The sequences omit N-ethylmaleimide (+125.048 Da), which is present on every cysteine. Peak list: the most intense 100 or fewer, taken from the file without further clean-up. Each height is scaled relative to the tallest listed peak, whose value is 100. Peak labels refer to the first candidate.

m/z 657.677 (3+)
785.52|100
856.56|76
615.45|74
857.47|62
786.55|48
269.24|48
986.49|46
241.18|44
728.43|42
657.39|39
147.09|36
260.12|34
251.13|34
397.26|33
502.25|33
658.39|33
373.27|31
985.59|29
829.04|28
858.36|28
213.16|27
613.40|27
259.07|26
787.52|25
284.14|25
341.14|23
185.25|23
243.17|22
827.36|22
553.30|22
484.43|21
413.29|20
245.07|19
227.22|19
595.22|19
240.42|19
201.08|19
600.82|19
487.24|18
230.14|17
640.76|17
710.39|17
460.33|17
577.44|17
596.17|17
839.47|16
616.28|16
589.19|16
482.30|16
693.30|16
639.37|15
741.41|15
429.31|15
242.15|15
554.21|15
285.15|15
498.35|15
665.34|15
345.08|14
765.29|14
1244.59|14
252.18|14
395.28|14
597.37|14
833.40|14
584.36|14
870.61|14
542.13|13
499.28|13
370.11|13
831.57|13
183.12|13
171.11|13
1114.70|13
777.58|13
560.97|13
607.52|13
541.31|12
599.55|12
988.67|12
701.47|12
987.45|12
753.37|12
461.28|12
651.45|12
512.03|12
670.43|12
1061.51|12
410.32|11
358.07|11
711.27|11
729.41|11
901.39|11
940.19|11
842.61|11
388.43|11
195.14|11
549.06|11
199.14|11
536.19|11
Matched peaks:
* 147.09 = y1 +K
* 260.12 = y2 +L
* 373.27 = y3 +L
* 502.25 = y4 +E
* 615.45 = y5 +L
* 785.52 = y7 +GL
* 985.59 = y9 +EA
* 1114.70 = y10 +E
* 269.24 = b2 +[Acetyl]-LL
* 397.26 = b3 +Q
* 498.35 = b4 +T
* 986.49 = b8
* 243.17 = y2-NH3
* 241.18 = a2
* 728.43 = y6 or b6
* 856.56 = y8 or b15++
* 616.28 = y5 13C
* 786.55 = y7 13C
* 987.45 = b8 13C
Match: [Acetyl]-LLQTDDEEEAGLLELLK
Est. probability: 85%
Other contenders: something else (prob. 15%)
Elemental formula: C86H143N19O33 | Bond coverage: 11 of 16 | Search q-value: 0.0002 | Observed mass: 1970.009 Da

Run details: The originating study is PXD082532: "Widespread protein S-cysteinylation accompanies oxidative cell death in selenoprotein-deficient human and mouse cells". Species listed for the study: Homo sapiens and Mus musculus. The protease here was trypsin. Instrument used: Orbitrap Fusion Lumos. Fragmentation used: HCD. Low-resolution MS/MS; allow 0.5 m/z on fragment masses.